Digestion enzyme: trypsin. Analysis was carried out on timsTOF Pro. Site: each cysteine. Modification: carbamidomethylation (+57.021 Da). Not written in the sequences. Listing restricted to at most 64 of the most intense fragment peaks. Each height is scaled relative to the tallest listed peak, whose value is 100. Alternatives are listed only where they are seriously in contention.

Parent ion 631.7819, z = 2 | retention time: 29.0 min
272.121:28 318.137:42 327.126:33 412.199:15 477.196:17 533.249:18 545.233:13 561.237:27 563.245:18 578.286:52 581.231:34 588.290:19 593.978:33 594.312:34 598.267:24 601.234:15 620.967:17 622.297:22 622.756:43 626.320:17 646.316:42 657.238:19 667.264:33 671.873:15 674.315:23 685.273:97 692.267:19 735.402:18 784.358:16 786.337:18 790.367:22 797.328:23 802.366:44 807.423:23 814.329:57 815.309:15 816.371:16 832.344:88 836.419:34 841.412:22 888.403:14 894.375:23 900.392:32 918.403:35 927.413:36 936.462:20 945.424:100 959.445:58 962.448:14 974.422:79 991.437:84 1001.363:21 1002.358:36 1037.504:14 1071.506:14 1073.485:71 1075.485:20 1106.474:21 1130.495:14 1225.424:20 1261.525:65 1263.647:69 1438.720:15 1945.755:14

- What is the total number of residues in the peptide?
  Residue count: 12.

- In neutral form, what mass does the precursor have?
  Neutral mass = 2 × (m/z − 1.00728) = 1261.549 Da.

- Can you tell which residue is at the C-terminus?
  Residue: asparagine (N).

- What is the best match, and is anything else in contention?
  1) GVDPNDSFLQGN	0.99

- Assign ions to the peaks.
  272.121 b3; 318.137 y3; 327.126 int(DPN); 578.286 y5; 667.264 b7-H2O; 685.273 b7; 814.329 b8-H2O; 815.309 b8-NH3; 832.344 b8; 894.375 y8; 927.413 b9-H2O; 945.424 b9; 974.422 y9-NH3; 991.437 y9; 1073.485 b10; 1106.474 y10; 1130.495 b11